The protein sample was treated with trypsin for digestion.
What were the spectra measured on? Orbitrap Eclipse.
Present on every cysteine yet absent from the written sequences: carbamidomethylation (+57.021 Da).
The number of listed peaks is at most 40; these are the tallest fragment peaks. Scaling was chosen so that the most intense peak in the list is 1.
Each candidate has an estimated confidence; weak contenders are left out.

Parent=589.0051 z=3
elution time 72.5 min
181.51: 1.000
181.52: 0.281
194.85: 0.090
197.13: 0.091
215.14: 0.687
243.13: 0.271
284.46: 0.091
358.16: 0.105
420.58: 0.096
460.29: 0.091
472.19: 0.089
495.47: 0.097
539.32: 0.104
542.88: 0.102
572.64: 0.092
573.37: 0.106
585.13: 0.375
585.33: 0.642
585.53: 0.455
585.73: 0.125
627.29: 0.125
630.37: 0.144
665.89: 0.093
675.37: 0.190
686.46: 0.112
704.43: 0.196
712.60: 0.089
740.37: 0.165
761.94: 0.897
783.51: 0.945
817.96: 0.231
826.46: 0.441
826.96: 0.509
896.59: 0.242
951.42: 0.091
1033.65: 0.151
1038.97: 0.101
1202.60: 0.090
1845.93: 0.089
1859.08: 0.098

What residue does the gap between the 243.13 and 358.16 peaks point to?
The interval measures 115.03 and matches aspartate (D), residue mass 115.03.

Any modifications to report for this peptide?
None to report.

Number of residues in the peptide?
Number of residues: 15.

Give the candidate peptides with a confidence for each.
LEDFQVHLPLITALR
Certainty: very strong

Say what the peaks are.
460.29: y4; 573.37: y5; 686.46: y6; 783.51: y7; 896.59: y8; 1033.65: y9; 704.43: y12^2+; 761.94: y13^2+; 826.46: y14^2+; 243.13: b2; 358.16: b3; 215.14: a2; 826.96: y14^2+ isotope